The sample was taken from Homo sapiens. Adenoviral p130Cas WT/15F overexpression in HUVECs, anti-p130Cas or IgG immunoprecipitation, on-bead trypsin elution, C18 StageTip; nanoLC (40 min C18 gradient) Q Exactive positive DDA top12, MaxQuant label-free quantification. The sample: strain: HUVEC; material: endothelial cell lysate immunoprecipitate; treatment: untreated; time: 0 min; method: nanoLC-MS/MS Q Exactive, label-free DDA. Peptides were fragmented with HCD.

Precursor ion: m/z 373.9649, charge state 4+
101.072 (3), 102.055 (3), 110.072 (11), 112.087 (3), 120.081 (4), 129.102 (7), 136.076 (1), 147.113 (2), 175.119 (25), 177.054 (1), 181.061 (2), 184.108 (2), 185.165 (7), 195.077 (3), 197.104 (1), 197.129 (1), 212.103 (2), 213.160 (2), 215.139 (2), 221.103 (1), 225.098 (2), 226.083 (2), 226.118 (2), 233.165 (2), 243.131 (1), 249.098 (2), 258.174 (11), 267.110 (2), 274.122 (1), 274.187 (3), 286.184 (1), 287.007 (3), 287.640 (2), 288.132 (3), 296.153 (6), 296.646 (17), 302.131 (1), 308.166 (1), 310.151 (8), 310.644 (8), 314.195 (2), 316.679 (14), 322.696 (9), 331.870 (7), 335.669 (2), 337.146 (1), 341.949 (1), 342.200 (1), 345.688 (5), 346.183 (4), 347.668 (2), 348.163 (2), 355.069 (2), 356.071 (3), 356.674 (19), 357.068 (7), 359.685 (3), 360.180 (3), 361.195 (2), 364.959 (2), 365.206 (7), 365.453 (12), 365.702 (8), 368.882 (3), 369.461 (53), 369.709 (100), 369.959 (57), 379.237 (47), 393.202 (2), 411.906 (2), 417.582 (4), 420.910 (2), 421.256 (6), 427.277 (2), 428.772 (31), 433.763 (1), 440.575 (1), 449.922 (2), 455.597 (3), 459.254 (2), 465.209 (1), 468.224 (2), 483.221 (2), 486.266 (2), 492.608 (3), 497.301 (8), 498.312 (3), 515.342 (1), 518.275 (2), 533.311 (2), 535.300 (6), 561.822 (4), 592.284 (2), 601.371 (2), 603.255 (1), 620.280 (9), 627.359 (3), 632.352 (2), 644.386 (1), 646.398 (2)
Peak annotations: 175.119: y1, 515.342: y4, 258.174: y4++, 644.386: y5, 322.696: y5++, 379.237: y6++, 428.772: y7++, 286.184: y7+++, 497.301: y8++, 331.870: y8+++, 561.822: y9++, 417.582: y10+++, 455.597: y11+++, 341.949: y11++++, 314.195: y2-NH3, 427.277: y3-NH3, 498.312: y4-NH3, 627.359: y5-NH3, 225.098: b2-H2O, 226.083: b2-NH3, 483.221: b4-NH3, 620.280: b5-NH3, 310.151: b5-H2O++, 310.644: b5-NH3++, 359.685: b6-H2O++, 360.180: b6-NH3++, 101.072: a1, 369.461: parent-H2O++++, 369.709: parent-NH3++++, 185.165: VI-CO internal, 213.160: VI internal, 249.098: EH-H2O internal, 267.110: EH internal, 342.200: VIE internal, 102.055: imm(E), 110.072: imm(H), 112.087: imm(R-NH3), 369.959: parent-NH3++++ isotope
First choice: QNKEHVIEALRR (firm)
Mods: none
Formula: C63H109N23O19
Matched intensity: 68%
Protein's organism: Homo sapiens
Order taken from the database: A9-R11